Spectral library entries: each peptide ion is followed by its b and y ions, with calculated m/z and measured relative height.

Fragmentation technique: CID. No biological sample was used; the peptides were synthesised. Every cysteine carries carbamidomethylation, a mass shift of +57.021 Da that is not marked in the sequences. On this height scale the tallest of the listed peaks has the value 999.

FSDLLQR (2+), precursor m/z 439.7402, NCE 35
175.119 86 y1
235.108 336 b2
265.176 2 y4++
303.178 315 y2
322.690 12 y5++
350.135 254 b3
366.206 15 y6++
416.262 474 y3
463.219 120 b4
529.346 197 y4
576.303 132 b5
644.373 999 y5
704.361 80 b6
731.405 263 y6

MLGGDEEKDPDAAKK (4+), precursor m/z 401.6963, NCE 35
116.086 1 y3+++
138.108 1 y2++
147.113 6 y1
209.145 39 y4++
210.459 2 y6+++
245.132 81 b2
266.658 1 y5++
275.208 4 y2
291.499 2 y8+++
302.153 4 b3
315.184 309 y6++
334.514 21 y9+++
346.245 11 y3
359.175 6 b4
372.698 8 y7++
415.870 14 y11+++
417.282 17 y4
434.877 14 y12+++
436.745 10 y8++
453.884 999 y13+++
474.202 9 b5
488.208 46 b9++
501.267 15 y9++
532.309 7 y5
536.734 3 b10++
565.788 11 y10++
594.248 38 b11++
603.244 5 b6
623.302 12 y11++
629.362 8 y6
629.766 8 b12++
651.812 18 y12++
665.285 1 b13++
680.323 35 y13++
729.332 1 b14++
732.287 26 b7
744.389 1 y7
860.382 1 b8
872.484 1 y8
975.409 2 b9

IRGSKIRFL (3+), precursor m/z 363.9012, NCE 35
132.102 22 y1
135.600 1 b2++
164.111 1 b3++
207.627 7 b4++
270.192 72 b2
271.674 105 b5++
274.681 138 y4++
279.170 52 y2
328.216 154 b6++
338.729 33 y5++
382.245 10 y6++
406.267 109 b7++
410.756 49 y7++
414.246 192 b4
435.271 428 y3
479.801 129 b8++
488.806 999 y8++
542.341 226 b5
548.355 426 y4
655.425 3 b6
676.450 6 y5
763.482 1 y6
820.504 2 y7

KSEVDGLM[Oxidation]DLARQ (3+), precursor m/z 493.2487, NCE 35
147.076 202 y1
152.092 6 y2++
173.092 6 b3++
216.134 15 b2
244.153 75 y4++
280.140 9 b5++
301.666 31 y5++
303.178 155 y2
345.177 55 b3
365.193 74 b7++
374.215 644 y3
375.184 497 y6++
431.726 81 y7++
438.710 667 b8++
444.245 334 b4
460.237 101 y8++
487.299 299 y4
496.224 6 b9++
517.750 57 y9++
552.766 306 b10++
559.272 88 b5
567.285 51 y10++
588.284 130 b11++
602.326 591 y5
616.294 179 b6
666.335 999 b12++
675.322 903 y12++
729.378 295 b7
749.361 102 y6
862.445 1 y7
876.413 29 b8
991.440 71 b9
1104.524 1 b10

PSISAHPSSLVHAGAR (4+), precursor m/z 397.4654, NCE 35
152.092 2 y3++
171.096 4 y5+++
175.119 11 y1
185.092 173 b2
187.611 3 y4++
204.119 4 y6+++
246.156 3 y2
256.140 142 y5++
297.156 300 b6++
298.176 29 b3
299.835 19 y9+++
303.178 112 y3
305.675 37 y6++
332.186 892 y10+++
345.682 8 b7++
374.215 259 y4
377.872 110 y11+++
385.208 64 b4
389.198 162 b8++
405.216 126 b12+++
405.733 126 y8++
428.895 54 b13+++
430.562 275 y13+++
447.902 2 b14+++
449.249 70 y9++
456.245 72 b5
468.257 676 y14+++
471.581 16 b15+++
489.256 69 b10++
497.267 381 y15+++
497.775 999 y10++
511.274 83 y5
566.305 37 y11++
593.304 190 b6
601.823 9 y12++
610.342 30 y6
645.339 63 y13++
690.357 4 b7
723.426 2 y7
810.458 14 y8
864.421 7 b9
897.490 9 y9
977.505 23 b10
1076.573 2 b11

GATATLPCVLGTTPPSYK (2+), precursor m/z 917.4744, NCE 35
301.151 4 b4
310.176 7 y2
397.208 7 y3
402.198 15 b5
482.261 2 y9++
494.261 31 y4
515.282 110 b6
591.314 440 y5
612.335 9 b7
660.337 37 y12++
692.361 138 y6
716.879 34 y13++
767.403 21 y14++
772.366 7 b8
793.409 48 y7
802.921 28 y15++
850.430 236 y8
853.445 75 y16++
871.434 36 b9
888.964 52 y17++
963.515 82 y9
984.518 53 b10
1041.540 24 b11
1062.583 26 y10
1142.587 60 b12
1222.614 23 y11
1243.635 166 b13
1319.666 999 y12
1340.688 7 b14
1432.750 65 y13
1437.741 4 b15
1524.773 15 b16
1533.798 38 y14
1604.835 2 y15
1687.836 11 b17
1705.883 2 y16

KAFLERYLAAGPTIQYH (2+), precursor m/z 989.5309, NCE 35
319.140 180 y2
347.208 15 b3
447.199 208 y3
460.292 45 b4
479.243 29 y9++
511.295 27 b8++
560.283 113 y4
582.332 18 b10++
589.334 95 b5
610.843 18 b11++
617.317 21 y11++
659.369 23 b12++
661.330 104 y5
695.367 29 y12++
709.893 35 b13++
745.436 198 b6
758.383 415 y6
815.405 971 y7
816.431 999 y14++
886.442 665 y8
889.965 194 y15++
908.499 227 b7
925.483 66 y16++
957.479 606 y9

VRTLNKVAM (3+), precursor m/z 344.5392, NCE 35
128.592 4 b2++
150.058 344 y1
179.116 79 b3++
221.095 95 y2
235.658 201 b4++
256.177 144 b2
281.655 142 y5++
292.679 163 b5++
320.164 67 y3
338.197 30 y6++
357.224 273 b3
388.720 86 y7++
406.261 258 b7++
441.780 999 b8++
448.259 264 y4
466.771 304 y8++
470.309 187 b4
562.302 900 y5
584.352 69 b5
675.386 3 y6
712.446 14 b6
776.433 1 y7
811.515 1 b7

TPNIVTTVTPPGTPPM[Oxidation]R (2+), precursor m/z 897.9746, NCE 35
313.151 6 b3
322.154 1 y2
419.207 4 y3
426.235 44 b4
485.245 1 y9++
516.260 159 y4
525.303 85 b5
585.303 4 y11++
617.308 13 y5
626.351 43 b6
635.827 2 y12++
674.329 29 y6
685.361 2 y13++
727.398 31 b7
771.382 36 y7
798.924 17 y15++
826.467 173 b8
847.451 21 y16++
868.435 999 y8
927.515 186 b9
969.482 696 y9
1024.567 16 b10
1068.551 122 y10
1121.620 4 b11
1169.598 104 y11
1178.642 13 b12
1270.646 214 y12
1279.689 142 b13
1369.714 115 y13
1376.742 3 b14
1482.798 12 y14
1596.841 1 y15
1620.830 9 b16